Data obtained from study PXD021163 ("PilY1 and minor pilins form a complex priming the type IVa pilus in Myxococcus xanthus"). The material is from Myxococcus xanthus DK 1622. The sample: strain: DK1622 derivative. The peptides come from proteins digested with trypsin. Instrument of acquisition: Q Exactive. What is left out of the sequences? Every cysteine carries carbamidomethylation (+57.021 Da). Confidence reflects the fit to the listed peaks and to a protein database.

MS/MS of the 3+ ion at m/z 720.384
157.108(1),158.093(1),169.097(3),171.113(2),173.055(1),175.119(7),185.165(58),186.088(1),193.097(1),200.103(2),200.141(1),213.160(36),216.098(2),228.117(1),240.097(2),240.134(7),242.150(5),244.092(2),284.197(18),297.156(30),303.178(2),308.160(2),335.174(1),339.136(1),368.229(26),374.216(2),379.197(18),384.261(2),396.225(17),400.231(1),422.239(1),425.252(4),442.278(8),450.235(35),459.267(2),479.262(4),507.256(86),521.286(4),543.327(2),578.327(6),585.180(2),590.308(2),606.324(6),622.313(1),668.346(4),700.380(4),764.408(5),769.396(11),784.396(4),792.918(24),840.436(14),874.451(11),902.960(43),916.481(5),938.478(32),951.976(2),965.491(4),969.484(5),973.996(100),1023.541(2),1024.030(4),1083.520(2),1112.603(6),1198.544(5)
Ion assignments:
157.108	y1-H2O
158.093	y1-NH3
171.113	int(VA)
175.119	y1
185.165	a2
186.088	int(GQ)
200.103	int(AAG)
213.160	b2
216.098	int(TN)
242.150	int(VAA)
284.197	b3
425.252	y4-NH3
442.278	y4
450.235	y9-NH3++
543.327	y5
700.380	y13++
764.408	y14++
784.396	y15-NH3++
792.918	y15++
874.451	y16++
902.960	y17++
916.481	y9
938.478	y18++
965.491	y19-NH3++
973.996	y19++
1023.541	y20++
1112.603	y11
Ranking:
1. LVAAGYGQMRPVSTNATPLGR (99%)
Modified residues: none
Explained intensity: 60%
Bonds covered: 13 of 20
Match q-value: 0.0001
From protein: Chemotaxis MotB protein (MXAN_7037, Q1CWS3)
Residues: 230-250
Species: Myxococcus xanthus
Neutral mass: 2158.130 Da
Residues whose order the peaks leave open: M9-R10, P11-V12, S13-A16, P18-G20